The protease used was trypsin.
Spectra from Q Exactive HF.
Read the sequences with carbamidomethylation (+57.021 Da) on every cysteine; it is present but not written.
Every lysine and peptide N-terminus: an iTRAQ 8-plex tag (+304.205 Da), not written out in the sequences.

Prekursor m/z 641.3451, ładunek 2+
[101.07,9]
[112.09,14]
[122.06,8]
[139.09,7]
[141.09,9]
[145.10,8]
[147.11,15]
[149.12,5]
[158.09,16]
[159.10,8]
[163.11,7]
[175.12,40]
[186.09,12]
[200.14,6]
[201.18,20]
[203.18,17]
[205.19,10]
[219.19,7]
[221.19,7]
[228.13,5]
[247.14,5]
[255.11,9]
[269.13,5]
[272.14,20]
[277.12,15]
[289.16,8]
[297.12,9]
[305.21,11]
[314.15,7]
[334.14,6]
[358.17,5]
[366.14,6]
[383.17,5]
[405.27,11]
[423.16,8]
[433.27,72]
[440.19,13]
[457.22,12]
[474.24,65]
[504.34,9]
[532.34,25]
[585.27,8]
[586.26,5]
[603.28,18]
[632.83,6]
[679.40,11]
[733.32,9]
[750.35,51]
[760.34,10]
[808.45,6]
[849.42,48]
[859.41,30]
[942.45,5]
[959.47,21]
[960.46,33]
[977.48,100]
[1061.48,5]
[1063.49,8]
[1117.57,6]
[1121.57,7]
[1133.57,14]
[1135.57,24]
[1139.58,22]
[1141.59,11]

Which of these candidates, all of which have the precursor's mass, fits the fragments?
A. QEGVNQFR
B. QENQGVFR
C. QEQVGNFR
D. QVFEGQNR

Select D (QVFEGQNR).

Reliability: 0.99
Fragment assignments: 101.07 imm(Q), 112.09 imm(R-17), 158.09 y(1)-17, 175.12 y(1), 186.09 int GQ, 247.14 int VF, 272.14 y(2)-17, 277.12 int FE, 289.16 y(2), 334.14 int FEG, 405.27 a(1), 433.27 b(1), 457.22 y(4)-17, 474.24 y(4), 504.34 a(2), 532.34 b(2), 585.27 y(5)-18, 586.26 y(5)-17, 603.28 y(5), 632.83 precursor-17^2+, 679.40 b(3), 733.32 y(6)-17, 750.35 y(6), 808.45 b(4), 849.42 y(7)